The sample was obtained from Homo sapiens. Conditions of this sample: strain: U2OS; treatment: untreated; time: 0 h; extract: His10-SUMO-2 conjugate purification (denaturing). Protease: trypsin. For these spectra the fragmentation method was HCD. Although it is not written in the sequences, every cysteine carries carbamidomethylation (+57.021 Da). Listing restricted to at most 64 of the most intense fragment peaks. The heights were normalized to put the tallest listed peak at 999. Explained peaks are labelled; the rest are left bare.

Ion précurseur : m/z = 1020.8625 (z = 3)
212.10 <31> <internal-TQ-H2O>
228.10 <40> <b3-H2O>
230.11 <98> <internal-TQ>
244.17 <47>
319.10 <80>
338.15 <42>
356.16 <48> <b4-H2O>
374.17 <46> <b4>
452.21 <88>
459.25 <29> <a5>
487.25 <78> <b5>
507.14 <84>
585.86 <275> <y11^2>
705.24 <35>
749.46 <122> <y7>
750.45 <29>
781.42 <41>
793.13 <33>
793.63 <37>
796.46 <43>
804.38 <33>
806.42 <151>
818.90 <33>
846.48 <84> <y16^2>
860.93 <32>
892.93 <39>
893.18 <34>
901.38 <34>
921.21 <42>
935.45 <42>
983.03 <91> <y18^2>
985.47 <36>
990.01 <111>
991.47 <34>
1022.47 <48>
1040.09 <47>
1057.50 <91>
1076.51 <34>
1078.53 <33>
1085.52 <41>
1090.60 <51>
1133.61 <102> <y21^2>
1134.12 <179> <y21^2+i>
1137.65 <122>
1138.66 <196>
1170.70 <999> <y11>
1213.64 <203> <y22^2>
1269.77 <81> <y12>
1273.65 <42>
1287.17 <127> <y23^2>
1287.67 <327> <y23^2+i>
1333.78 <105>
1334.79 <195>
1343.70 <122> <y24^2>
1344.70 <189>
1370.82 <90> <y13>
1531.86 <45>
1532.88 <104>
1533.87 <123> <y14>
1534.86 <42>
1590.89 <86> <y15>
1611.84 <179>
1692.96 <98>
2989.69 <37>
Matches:
#1 GSTQLFCSTLCLTGYTVPPARPPPPLTK via the M+1 peak, 90%
Mods: only the fixed ones
Molecular formula: C137H219N35O40S2
Monoisotopic mass: 3058.5620 Da
Cleavages seen: 12 of 27
Source protein: Zinc finger MYM-type protein 4 (ZMYM4, Q5VZL5)
Location: 359-386